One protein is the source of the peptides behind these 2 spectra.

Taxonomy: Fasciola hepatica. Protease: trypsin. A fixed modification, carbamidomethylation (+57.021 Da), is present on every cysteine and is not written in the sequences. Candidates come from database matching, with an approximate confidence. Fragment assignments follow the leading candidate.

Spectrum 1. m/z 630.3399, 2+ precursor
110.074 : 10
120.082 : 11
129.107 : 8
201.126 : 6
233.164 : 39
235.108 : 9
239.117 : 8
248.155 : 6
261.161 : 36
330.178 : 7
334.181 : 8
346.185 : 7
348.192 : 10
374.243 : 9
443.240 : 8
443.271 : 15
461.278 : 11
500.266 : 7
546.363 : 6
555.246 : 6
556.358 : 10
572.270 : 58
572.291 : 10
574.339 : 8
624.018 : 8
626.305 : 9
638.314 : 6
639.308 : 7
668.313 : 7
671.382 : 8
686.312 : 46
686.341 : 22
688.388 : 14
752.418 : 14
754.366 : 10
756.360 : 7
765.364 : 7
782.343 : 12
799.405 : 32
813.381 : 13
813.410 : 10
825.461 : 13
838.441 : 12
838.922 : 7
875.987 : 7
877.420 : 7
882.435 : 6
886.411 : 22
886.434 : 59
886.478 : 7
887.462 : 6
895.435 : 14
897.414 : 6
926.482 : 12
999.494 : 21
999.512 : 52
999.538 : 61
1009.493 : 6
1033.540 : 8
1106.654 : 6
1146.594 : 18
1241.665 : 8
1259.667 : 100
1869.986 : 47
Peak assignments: 120.082 [imm. F] | 233.164 [a2] | 261.161 [b2] | 346.185 [y3] | 348.192 [int. FLS] | 374.243 [b3] | 443.271 [b4-H2O] | 461.278 [b4] | 500.266 [y9²⁺] | 555.246 [y5-NH3] | 556.358 [b5-H2O] | 572.270 [y5] | 668.313 [y6-H2O] | 671.382 [b6-NH3] | 686.312 [y6] | 799.405 [y7] | 886.434 [y8] | 999.512 [y9] | 1146.594 [y10] | 1259.667 [p]
Peptide call: IFLSLNPENGR
Reliability: very strong, 99%
Could also be: none close

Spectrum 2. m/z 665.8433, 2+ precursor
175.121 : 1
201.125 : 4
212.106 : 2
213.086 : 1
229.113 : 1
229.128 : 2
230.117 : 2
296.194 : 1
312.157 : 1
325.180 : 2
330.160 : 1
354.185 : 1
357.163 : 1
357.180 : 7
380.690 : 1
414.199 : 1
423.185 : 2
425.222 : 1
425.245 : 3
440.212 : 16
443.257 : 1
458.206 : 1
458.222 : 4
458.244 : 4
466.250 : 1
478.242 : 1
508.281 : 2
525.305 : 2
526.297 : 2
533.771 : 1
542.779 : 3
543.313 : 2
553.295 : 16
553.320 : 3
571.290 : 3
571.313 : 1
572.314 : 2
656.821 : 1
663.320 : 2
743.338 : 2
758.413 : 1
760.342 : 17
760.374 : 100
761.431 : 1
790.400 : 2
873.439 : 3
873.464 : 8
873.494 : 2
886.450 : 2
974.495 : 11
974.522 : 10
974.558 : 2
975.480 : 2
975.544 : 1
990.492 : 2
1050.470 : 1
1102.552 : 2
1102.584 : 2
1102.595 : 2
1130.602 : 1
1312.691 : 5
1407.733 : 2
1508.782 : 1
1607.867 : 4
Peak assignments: 175.121 [y1] | 201.125 [a2] | 357.180 [b3] | 380.690 [y7²⁺] | 440.212 [b4-H2O] | 458.222 [b4] | 478.242 [y4] | 542.779 [y10-H2O²⁺] | 543.313 [a5] | 553.295 [b5-H2O] | 571.313 [b5] | 663.320 [y6] | 743.338 [y7-NH3] | 760.374 [y7] | 873.464 [y8] | 974.522 [y9] | 1102.552 [y10]
Peptide call: DLQTLPANATMR
Reliability: very strong, 99%
Could also be: none close

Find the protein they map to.
Receptor Mediated Endocytosis family member (D915_004572, A0A2H1CDS8).

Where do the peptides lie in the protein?
DLQTLPANATMR (275-286), IFLSLNPENGR (449-459).

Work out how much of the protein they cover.
Covered residues: 23/544 (4%).